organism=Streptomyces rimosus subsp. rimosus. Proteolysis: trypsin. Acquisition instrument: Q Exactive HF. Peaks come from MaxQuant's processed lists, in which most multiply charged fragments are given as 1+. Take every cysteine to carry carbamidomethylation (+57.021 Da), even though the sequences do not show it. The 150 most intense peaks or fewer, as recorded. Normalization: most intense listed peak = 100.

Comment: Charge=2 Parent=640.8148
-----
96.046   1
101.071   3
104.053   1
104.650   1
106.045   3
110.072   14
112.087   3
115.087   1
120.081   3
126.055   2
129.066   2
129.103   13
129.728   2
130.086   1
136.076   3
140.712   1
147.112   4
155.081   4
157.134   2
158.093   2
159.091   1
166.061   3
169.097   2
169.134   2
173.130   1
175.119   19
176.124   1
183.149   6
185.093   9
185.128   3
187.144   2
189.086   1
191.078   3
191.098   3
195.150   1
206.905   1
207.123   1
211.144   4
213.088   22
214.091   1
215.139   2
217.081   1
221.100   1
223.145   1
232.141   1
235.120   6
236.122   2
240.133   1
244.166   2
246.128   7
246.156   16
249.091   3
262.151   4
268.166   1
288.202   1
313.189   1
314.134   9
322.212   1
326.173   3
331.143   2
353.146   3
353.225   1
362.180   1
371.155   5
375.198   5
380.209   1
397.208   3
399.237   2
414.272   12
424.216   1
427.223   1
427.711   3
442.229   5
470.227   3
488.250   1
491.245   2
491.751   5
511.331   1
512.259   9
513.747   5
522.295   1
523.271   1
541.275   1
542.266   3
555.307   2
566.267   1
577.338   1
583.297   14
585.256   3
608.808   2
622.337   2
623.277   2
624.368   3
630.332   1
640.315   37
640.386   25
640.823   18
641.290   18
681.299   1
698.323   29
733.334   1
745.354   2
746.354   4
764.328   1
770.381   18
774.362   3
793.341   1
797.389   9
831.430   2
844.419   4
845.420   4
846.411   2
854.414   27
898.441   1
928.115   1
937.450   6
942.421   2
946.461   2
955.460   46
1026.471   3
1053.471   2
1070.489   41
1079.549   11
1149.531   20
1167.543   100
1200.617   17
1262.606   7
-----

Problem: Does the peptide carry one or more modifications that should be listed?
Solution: Nope.

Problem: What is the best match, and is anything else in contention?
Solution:
  IPDTGVDAHEAR, 0.99

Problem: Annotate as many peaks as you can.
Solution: 1167.54 y11; 955.46 y9; 1070.49 y10; 854.41 y8; 213.09 int(PD); 1149.53 y11-H2O; 175.12 y1; 246.16 y2; 583.30 y5; 110.07 Imm-H; 314.13 int(PDT); 797.39 y7; 512.26 y4; 185.09 int(PD-CO); 183.15 a2; 937.45 y9-H2O; 371.16 int(PDTG); 375.20 y3; 211.14 b2; 470.23 int(PDTGV); 427.71 y8²⁺; 585.26 int(PDTGVD); 326.17 b3; 112.09 Imm-R-NH3; 158.09 y1-NH3; 1053.47 y10-NH3; 566.27 y5-NH3; 217.08 int(DT); 189.09 int(DT-CO); 214.09 int(PD) iso1; 427.22 b4; 681.30 y6-NH3; 176.12 y1 iso1

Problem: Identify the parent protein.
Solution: 1D-myo-inositol 2-acetamido-2-deoxy-alpha-D-glucopyranoside deacetylase (mshB1, A0ABY3YSR4), residues 115 to 126.

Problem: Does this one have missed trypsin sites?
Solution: No site was missed.

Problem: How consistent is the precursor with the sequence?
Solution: -0.5 ppm, based on a calculated m/z of 640.8151.